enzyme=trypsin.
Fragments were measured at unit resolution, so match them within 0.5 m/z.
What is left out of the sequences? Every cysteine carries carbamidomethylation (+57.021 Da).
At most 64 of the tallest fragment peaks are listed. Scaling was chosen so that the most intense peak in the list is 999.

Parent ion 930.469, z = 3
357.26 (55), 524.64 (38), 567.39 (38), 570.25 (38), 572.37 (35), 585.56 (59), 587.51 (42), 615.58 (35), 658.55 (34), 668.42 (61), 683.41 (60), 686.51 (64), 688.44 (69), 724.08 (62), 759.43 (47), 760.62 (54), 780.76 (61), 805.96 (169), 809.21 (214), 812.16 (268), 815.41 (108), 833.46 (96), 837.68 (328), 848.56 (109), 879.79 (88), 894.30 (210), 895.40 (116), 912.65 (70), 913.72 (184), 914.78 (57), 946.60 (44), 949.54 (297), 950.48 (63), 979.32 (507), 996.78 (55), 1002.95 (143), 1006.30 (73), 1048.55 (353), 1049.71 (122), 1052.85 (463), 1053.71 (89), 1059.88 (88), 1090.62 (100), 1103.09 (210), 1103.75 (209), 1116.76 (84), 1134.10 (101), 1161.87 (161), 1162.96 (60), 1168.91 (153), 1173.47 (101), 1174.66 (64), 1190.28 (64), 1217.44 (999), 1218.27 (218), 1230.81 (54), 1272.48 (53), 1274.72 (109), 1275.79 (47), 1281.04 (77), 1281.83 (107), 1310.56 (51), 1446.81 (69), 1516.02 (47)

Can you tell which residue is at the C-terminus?
Arginine, R.

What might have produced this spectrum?
LGADPMTFLGLGGIGDLIVTCTSTHSR
Assignment confidence: 0.99

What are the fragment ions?
688.44 y6
848.56 y7 +C
949.54 y8 +T
1048.55 y9 +V
1161.87 y10 +I
1446.81 y13 +GDL
724.08 y13++
780.76 y14++ +I
809.21 y15++ +G
837.68 y16++ +G
894.30 y17++ +L
979.32 y19++ +LG
1052.85 y20++ +F
1103.09 y21++ +T
1168.91 y22++ +M
1217.44 y23++ +P
812.16 y23+++
1310.56 y25++ +AD
357.26 b4
686.51 b7 +PMT
833.46 b8 +F
946.60 b9 +L
1116.76 b11 +GL
1173.47 b12 +G
1230.81 b13 +G
1516.02 b16 +IGD
570.25 y5-NH3
913.72 y18-H2O++
567.39 b6-H2O
668.42 b7-H2O
805.96 b17-H2O++ or y23-H2O+++
815.41 b8-H2O or b17++
1274.72 y11 or y24++
950.48 y8 13C
1049.71 y9 13C
1162.96 y10 13C
1174.66 b12 13C